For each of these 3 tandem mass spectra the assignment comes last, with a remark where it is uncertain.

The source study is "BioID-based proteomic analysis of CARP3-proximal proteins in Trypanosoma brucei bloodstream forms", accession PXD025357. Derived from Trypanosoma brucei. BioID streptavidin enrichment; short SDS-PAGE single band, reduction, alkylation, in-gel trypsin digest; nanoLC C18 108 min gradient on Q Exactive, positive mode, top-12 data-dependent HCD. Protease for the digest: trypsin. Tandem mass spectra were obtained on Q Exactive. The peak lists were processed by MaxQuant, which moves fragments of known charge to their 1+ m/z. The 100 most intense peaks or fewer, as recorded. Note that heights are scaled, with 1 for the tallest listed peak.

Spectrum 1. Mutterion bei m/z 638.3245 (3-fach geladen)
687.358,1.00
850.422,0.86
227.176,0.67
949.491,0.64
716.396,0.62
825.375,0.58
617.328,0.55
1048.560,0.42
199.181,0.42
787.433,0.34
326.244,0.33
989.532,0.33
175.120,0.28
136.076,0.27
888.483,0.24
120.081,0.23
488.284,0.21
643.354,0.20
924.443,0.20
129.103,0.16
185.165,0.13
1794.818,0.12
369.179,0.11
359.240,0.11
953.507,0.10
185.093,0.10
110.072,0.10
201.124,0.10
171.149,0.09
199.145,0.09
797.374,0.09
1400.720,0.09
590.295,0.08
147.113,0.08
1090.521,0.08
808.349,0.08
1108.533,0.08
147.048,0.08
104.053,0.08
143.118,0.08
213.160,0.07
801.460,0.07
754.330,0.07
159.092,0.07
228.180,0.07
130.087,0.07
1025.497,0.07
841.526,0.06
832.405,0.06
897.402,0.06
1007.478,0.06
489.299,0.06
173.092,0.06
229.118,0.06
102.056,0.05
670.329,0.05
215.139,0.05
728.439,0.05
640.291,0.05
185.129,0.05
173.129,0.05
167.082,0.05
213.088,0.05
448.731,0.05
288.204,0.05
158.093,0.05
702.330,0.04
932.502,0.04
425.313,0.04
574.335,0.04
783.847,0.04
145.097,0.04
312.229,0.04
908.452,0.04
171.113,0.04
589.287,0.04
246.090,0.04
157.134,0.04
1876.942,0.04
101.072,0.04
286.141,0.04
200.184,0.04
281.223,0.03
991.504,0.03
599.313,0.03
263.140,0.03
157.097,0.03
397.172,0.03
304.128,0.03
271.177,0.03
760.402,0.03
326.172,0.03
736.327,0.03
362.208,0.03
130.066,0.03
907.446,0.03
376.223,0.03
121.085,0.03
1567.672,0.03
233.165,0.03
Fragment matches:
* 716.396 = y6
* 825.375 = b8
* 617.328 = y5
* 787.433 = y7
* 989.532 = y9
* 175.120 = y1
* 888.483 = y8
* 488.284 = y4
* 924.443 = b9
* 369.179 = a4
* 359.240 = y3
* 201.124 = a2
* 590.295 = b12-H2O++
* 808.349 = b8-NH3
* 1108.533 = b11-H2O
* 754.330 = b7
* 1025.497 = b10
* 1007.478 = b10-H2O
* 229.118 = b2
* 102.056 = immonium E
* 640.291 = b6
* 288.204 = y2
* 158.093 = y1-NH3
* 599.313 = y5-H2O
* 397.172 = b4
* 271.177 = y2-NH3
* 736.327 = b7-H2O
Best candidate: LDD[Dehydrated]ADKNAVTTAVEEALR, probability 60%; alternatively LDDAD[Dehydrated]KNAVTTAVEEALR, probability 25%; alternatively something unlisted, probability 15%

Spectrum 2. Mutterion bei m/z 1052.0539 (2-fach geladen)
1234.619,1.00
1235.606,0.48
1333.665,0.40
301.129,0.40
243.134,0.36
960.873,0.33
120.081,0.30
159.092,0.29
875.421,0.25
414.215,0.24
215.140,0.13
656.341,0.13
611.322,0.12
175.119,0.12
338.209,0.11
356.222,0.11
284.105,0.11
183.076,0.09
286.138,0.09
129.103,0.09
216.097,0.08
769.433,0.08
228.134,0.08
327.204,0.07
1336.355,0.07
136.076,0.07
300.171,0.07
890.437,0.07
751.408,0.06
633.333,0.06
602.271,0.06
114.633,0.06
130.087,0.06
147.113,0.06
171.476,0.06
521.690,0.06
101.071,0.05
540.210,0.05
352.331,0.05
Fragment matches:
* 1234.619 = y10
* 1333.665 = y11
* 301.129 = WN internal
* 243.134 = b2
* 120.081 = immonium F
* 159.092 = immonium W
* 414.215 = IWN internal
* 215.140 = a2
* 656.341 = b5
* 338.209 = b3-H2O
* 356.222 = b3
* 129.103 = y1-H2O
* 769.433 = b6
* 228.134 = NI internal
* 327.204 = NIV internal
* 300.171 = IW internal
* 751.408 = b6-H2O
* 633.333 = y5
* 130.087 = y1-NH3
* 147.113 = y1
* 101.071 = immonium Q
Best candidate: ELIWNIVPEFDLNQMIK at M+1, probability 90%
Chemical formula: C98H152N22O27S | Calculated mass: 2101.0918 Da | Share of listed intensity explained: 65% | Order taken from the database: E1-L2, W4-N5, P8-L12, N13-I16

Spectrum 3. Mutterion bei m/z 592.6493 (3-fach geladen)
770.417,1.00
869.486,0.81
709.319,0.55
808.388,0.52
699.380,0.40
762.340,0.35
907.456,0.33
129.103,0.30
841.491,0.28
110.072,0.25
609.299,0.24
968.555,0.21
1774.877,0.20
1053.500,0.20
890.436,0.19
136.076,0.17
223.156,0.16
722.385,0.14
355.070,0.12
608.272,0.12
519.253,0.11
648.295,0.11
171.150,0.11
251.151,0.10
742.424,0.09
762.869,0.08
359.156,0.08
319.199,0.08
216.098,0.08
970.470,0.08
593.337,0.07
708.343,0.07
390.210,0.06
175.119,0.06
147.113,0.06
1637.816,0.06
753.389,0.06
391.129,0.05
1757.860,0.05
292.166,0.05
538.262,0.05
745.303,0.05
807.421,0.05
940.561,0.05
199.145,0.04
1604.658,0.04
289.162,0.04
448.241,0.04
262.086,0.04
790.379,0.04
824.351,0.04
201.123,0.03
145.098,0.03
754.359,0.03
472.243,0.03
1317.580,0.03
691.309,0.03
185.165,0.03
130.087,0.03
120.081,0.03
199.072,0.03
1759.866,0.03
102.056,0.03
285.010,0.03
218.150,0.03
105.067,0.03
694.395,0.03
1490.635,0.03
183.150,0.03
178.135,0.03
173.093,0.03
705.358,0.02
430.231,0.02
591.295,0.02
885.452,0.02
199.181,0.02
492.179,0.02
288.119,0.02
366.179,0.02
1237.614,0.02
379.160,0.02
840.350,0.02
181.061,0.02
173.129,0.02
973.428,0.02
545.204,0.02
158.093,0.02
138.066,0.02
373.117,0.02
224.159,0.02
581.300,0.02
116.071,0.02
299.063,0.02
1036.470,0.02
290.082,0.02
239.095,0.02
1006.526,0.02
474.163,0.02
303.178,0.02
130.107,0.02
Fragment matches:
* 770.417 = b6
* 869.486 = b7
* 709.319 = y6
* 808.388 = y7
* 699.380 = b5
* 907.456 = y8
* 129.103 = y1-H2O
* 841.491 = a7
* 968.555 = b8
* 890.436 = y8-NH3
* 608.272 = y5
* 171.150 = VV-CO internal
* 742.424 = a6
* 319.199 = y3
* 147.113 = y1
* 753.389 = b6-NH3
* 391.129 = TC[Carbamidomethyl]E internal
* 940.561 = a8
* 199.145 = VV internal
* 448.241 = y4
* 262.086 = TC[Carbamidomethyl] internal
* 790.379 = y7-H2O
* 201.123 = y2-NH3
* 145.098 = TA-CO internal
* 691.309 = y6-H2O
* 130.087 = y1-NH3
* 102.056 = immonium E
* 218.150 = y2
* 173.093 = TA internal
* 430.231 = y4-H2O
* 492.179 = TC[Carbamidomethyl]ET internal
* 373.117 = TC[Carbamidomethyl]E-H2O internal
* 290.082 = C[Carbamidomethyl]E internal
* 1006.526 = y9
* 130.107 = y1-H2O isotope
Best candidate: K[Carbamidomethyl]RELDAVVVTC[Carbamidomethyl]ETAK, probability 50%; alternatively KRE[Carbamidomethyl]LDAVVVTC[Carbamidomethyl]ETAK, probability 10%; alternatively KRELD[Carbamidomethyl]AVVVTC[Carbamidomethyl]ETAK, probability 10%; alternatively [Carbamidomethyl]-KRELDAVVVTC[Carbamidomethyl]ETAK, probability 5%; alternatively something unlisted, probability 25%